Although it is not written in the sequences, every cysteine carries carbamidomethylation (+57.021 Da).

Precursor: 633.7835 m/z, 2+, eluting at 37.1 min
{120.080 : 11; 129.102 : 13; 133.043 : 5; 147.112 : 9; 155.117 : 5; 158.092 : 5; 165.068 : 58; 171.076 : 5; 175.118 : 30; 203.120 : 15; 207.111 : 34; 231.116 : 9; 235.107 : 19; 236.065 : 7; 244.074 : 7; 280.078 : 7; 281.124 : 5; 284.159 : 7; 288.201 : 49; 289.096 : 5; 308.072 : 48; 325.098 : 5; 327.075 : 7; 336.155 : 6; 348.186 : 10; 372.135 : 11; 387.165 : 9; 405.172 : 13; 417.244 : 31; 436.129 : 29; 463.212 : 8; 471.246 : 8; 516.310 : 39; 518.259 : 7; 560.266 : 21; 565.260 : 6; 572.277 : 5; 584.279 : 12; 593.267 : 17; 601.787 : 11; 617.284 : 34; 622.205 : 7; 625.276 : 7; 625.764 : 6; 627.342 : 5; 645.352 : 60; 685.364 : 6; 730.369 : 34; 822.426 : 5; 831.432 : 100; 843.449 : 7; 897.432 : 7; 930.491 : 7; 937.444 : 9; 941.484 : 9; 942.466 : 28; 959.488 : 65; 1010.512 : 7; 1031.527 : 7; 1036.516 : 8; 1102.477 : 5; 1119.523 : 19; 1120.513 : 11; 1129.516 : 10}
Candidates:
1. M[Oxidation]CQWEVEIR - 99%
Intensity explained: 54%; Backbone bonds with an ion: 8 of 8; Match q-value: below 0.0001; Neutral mass: 1265.552 Da; Order not shown by the fragments: none
Fragment assignments:
m/z 175.12: y(1) +R
m/z 288.20: y(2) +I
m/z 417.24: y(3) +E
m/z 516.31: y(4) +V
m/z 645.35: y(5) +E
m/z 831.43: y(6) +W
m/z 959.49: y(7) +Q
m/z 1119.52: y(8) +C
m/z 560.27: y(8)^2+
m/z 308.07: b(2) +M[Oxidation]C
m/z 436.13: b(3) +Q
m/z 622.21: b(4) +W
m/z 158.09: y(1)-NH3
m/z 627.34: y(5)-H2O
m/z 941.48: y(7)-H2O
m/z 942.47: y(7)-NH3
m/z 471.25: y(7)-H2O^2+
m/z 244.07: b(2)-CH4SO
m/z 280.08: a(2)
m/z 289.10: CQ internal
m/z 133.04: imm(C(cam))

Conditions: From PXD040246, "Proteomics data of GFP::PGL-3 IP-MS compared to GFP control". Species of origin: Caenorhabditis elegans. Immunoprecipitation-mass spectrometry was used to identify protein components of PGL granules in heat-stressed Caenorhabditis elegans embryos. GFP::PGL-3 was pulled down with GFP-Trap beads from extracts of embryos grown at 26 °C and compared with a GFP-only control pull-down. Recorded for this sample: material: embryos; treatment: heat stress (26 °C); extract: GFP-Trap immunoprecipitation. The enzyme used for digestion was trypsin. Precursors were fragmented using HCD; instrument: Orbitrap Exploris 480.